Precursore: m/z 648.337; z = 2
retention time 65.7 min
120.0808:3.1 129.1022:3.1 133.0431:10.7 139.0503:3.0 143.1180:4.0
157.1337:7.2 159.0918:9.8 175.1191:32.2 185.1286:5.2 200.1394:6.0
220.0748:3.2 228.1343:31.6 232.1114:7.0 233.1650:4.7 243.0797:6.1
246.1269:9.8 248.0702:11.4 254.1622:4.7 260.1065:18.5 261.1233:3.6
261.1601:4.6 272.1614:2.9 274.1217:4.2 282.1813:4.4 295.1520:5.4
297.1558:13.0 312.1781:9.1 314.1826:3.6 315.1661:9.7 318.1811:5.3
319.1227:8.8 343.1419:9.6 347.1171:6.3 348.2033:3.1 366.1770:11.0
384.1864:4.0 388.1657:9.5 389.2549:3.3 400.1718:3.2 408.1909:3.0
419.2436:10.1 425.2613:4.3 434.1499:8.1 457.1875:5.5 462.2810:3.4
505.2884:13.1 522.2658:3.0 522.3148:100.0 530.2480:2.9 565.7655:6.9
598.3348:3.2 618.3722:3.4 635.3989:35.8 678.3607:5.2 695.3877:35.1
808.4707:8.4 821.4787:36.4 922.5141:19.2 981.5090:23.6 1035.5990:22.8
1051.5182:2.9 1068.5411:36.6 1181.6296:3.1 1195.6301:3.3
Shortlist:
- (+43.01)-ALSC(+57.02)WLPLHR | 99%
PTMs: carbamylation on the N-terminus and carbamidomethylation on C4 | Matched intensity: 61% | Source protein: Acyl-protein thioesterase 2 (LYPLA2, O95372) | Taxon: Homo sapiens | Measured neutral mass: 1294.659 Da | Order not shown by the fragments: none
Fragment assignments:
- 522.3148: y4
- 1068.5411: y8
- 821.4787: y6
- 635.3989: y5
- 175.1191: y1
- 228.1343: b2
- 981.5090: y7
- 505.2884: y4-NH3
- 297.1558: b3-H2O
- 248.0702: int SC(+57.02)
- 133.0431: imm C(cam)
- 159.0918: imm W
- 315.1661: b3
- 312.1781: y2
- 319.1227: int C(+57.02)W-CO
- 434.1499: int SC(+57.02)W
- 347.1171: int C(+57.02)W
- 200.1394: a2
- 457.1875: b4-H2O
- 295.1520: y2-NH3
- 425.2613: y3
- 618.3722: y5-NH3
- 220.0748: int SC(+57.02)-CO
- 348.2033: int PLH
- 1181.6296: y9
- 1051.5182: y8-NH3
Further peaks fit a co-eluting peptide: VC(+57.02)LNLPYFLR, charge 2, m/z 647.85; its peaks: b2 260.1065, y4 598.3348, y5 695.3877, y6 808.4707, y7 922.5141, y8 1035.5990, y9 1195.6301

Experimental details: The biological source of the sample is Homo sapiens. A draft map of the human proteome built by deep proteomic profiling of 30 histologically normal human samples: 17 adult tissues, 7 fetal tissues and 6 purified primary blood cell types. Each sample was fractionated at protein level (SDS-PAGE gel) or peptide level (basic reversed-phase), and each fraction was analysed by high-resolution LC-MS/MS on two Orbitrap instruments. Sample conditions: clinical group: histologically normal; time: adult; material: monocytes; extract: basic reversed-phase peptide fractionation; method: basic reversed-phase fractionation, LTQ Orbitrap Elite; fraction: 06. The fragments were produced by HCD.